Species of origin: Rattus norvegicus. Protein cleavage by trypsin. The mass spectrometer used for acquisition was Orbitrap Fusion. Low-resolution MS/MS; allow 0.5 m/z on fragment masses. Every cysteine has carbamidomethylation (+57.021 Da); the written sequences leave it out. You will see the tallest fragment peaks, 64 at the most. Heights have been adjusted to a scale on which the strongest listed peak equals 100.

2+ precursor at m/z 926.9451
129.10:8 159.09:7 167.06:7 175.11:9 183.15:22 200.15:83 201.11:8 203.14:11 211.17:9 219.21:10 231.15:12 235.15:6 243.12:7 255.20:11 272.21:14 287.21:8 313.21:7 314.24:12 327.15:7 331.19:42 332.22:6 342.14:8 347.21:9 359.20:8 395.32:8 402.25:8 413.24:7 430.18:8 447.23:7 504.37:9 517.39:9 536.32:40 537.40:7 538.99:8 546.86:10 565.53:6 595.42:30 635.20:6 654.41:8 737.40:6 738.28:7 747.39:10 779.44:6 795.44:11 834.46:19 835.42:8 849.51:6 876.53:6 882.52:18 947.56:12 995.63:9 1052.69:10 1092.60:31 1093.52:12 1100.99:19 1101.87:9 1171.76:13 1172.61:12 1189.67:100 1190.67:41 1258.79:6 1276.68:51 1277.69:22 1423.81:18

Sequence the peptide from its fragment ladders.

Converting the precursor at m/z 926.9451 (2+) to neutral mass gives 1851.876 Da.

y ladder from the C-terminus, baseline water + proton = 19.018:
y1 175.11: +156.09 = R
y2 272.21: +97.10 = P
y4 536.32: +264.11 = possibly T + Y
y6 738.28: +201.96 = possibly A + M, or D + S, or T + T
y7 795.44: +57.16 = G
y8 882.52: +87.08 = S
y9 995.63: +113.11 = L/I
y10 1092.60: +96.97 = P
y11 1189.67: +97.07 = P
y12 1276.68: +87.01 = S
y13 1423.81: +147.13 = F
MH+ minus the last y ion: 429.07 = a gap, not read here

b series (read from the N-terminus; start 1.007, a proton):
b2 200.15: +199.14 = possibly A + K/Q
b3 331.19: +131.04 = M
b4 430.18: +98.99 = V

So far the sequence reads [199.14 Da]MVFSPPLSG[201.96 Da][264.11 Da]PR, with masses in place of the unread parts. Mass does not tell L from I, so L stands for either.

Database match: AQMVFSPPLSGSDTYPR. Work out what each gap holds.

The gap of 199.14 is AQ, calculated 199.096.
The gap of 201.96 is SD, calculated 202.059.
The gap of 264.11 is TY, calculated 264.111.
Total: 1851.883 Da calculated, 1851.876 Da from the precursor.

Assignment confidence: 99%
Identified fragments: 175.11 -> y1; 272.21 -> y2; 536.32 -> y4; 738.28 -> y6; 795.44 -> y7; 882.52 -> y8; 995.63 -> y9; 1092.60 -> y10; 546.86 -> y10(2+); 1189.67 -> y11; 595.42 -> y11(2+); 1276.68 -> y12; 1423.81 -> y13; 200.15 -> b2; 331.19 -> b3; 430.18 -> b4; 255.20 -> y2-NH3; 1258.79 -> y12-H2O; 183.15 -> b2-NH3; 313.21 -> b3-H2O; 314.24 -> b3-NH3; 413.24 -> b4-NH3; 402.25 -> a4; 537.40 -> y4 M+1; 1093.52 -> y10 M+1; 1190.67 -> y11 M+1; 1277.69 -> y12 M+1